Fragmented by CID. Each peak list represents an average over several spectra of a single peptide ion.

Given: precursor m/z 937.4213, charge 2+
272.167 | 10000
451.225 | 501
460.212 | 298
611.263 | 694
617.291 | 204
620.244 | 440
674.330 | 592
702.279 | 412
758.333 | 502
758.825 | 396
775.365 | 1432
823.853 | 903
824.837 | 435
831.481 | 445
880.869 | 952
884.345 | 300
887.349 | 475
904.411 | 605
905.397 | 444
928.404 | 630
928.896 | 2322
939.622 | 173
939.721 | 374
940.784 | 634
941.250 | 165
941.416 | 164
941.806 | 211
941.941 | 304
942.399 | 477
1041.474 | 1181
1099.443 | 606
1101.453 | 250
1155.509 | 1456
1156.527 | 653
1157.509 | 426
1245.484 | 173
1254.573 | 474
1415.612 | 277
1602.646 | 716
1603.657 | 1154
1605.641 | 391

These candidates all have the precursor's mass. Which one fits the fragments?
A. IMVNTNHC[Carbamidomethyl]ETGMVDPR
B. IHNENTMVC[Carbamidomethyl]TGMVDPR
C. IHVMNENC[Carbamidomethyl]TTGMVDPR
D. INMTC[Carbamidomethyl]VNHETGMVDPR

Option D, INMTC[Carbamidomethyl]VNHETGMVDPR.

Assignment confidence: 0.99
Assigned peaks: y2 at 272.167, y5 at 617.291, y6 at 674.330, y7 at 775.365, y8 at 904.411, y9 at 1041.474, y10 at 1155.509, y11 at 1254.573, y13^2 at 758.333, y14^2 at 823.853, y15^2 at 880.869, b4 at 460.212, b5 at 620.244, b9 at 1099.443, b14 at 1602.646, b6-NH3 at 702.279, p-H2O^2 at 928.404, p-NH3^2 at 928.896, y13^2 M+1 at 758.825, y10 M+1 at 1156.527, b14 M+1 at 1603.657